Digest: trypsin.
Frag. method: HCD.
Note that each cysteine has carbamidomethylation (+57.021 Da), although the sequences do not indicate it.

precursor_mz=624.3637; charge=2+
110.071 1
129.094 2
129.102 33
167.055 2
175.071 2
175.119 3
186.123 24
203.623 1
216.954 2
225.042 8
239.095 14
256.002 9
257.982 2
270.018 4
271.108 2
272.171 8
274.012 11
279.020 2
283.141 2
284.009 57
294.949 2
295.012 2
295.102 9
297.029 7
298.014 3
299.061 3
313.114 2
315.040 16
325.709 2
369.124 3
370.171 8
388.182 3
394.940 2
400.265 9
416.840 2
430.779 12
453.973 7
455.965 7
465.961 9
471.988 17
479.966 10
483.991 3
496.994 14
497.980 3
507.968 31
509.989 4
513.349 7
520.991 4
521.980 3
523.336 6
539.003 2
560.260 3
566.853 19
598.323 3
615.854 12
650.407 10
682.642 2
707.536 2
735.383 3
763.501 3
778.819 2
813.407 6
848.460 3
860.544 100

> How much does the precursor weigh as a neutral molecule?
1246.713 Da, which is the difference m/z − 1.00728 multiplied by 2.

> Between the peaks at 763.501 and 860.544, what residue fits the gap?
The separation is 97.043, consistent with proline (P) at residue mass 97.053.

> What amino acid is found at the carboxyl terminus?
Arginine, written R.

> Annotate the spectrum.
175.119 = y1 +R; 272.171 = y2 +P; 400.265 = y3 +K; 513.349 = y4 +I; 650.407 = y5 +H; 325.709 = y5++; 763.501 = y6 +L; 860.544 = y7 +P; 430.779 = y7++; 523.336 = y9++ +GK; 566.853 = y10++ +S; 388.182 = b4; 598.323 = b6 +PL; 735.383 = b7 +H; 848.460 = b8 +I; 370.171 = b4-H2O; 175.071 = a2; 615.854 = precursor-NH3++; 110.071 = imm H

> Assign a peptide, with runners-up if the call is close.
DSGKPLHIKPR
Est. probability: 0.99

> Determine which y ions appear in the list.
y1, y2, y3, y4, y5, y6, y7, y9 and y10.

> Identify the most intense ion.
Peak at m/z 860.544, assigned y7: the last 7 residues (PLHIKPR), charge 1+.

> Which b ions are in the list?
b4, b6, b7 and b8.

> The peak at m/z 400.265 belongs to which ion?
The signal at m/z 400.265 corresponds to y3, namely the last 3 residues (KPR), charge 1+.